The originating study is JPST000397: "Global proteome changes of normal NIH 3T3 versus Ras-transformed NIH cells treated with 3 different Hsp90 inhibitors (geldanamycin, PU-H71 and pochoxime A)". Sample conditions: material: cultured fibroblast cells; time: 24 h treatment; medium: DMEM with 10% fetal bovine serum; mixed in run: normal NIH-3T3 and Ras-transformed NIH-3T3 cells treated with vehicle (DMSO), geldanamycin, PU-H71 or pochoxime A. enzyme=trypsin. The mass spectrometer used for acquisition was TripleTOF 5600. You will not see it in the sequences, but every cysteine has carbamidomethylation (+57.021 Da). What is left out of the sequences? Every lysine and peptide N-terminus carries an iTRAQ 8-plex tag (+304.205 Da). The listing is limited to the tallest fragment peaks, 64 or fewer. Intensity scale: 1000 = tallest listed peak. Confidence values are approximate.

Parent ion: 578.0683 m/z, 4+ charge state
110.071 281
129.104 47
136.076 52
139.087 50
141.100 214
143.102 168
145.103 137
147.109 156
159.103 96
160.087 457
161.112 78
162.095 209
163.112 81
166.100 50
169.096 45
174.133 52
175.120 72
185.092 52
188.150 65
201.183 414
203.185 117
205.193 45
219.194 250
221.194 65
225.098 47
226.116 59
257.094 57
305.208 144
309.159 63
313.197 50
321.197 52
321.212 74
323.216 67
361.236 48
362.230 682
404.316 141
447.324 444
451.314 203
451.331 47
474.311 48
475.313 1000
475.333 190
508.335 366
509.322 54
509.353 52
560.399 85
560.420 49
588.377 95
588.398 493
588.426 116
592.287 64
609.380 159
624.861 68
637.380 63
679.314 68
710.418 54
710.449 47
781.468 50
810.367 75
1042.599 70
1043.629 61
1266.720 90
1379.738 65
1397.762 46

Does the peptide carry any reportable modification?
No modifications to list.

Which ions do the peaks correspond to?
y1 +K 451.314
y2 +G 508.335
y3 +T 609.380
y4 +T 710.418
y5 +A 781.468
b1 +G 362.230
b2 +L 475.313
b3 +I 588.398
b8 1042.599
b10 +HS 1266.720
b11 +M 1397.762
b10-18(2+) 624.861
b11-18 1379.738
a2 447.324
a3 560.399
int. PA-28 141.100
int. PA 169.096
int. HS 225.098
int. PAG 226.116
Imm-H 110.071
whole tag 305.208

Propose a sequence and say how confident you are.
GLIPAGTQHSMMATTGK
P(correct): 99%

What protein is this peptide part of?
Protein PRRC2C (Prrc2c, Q3TLH4), residues 2590 to 2606.

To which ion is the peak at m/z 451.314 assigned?
The ion observed at m/z 451.314 is y1. It represents the last residue (K), charge 1+.

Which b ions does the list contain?
b1, b2, b3, b8, b10 and b11.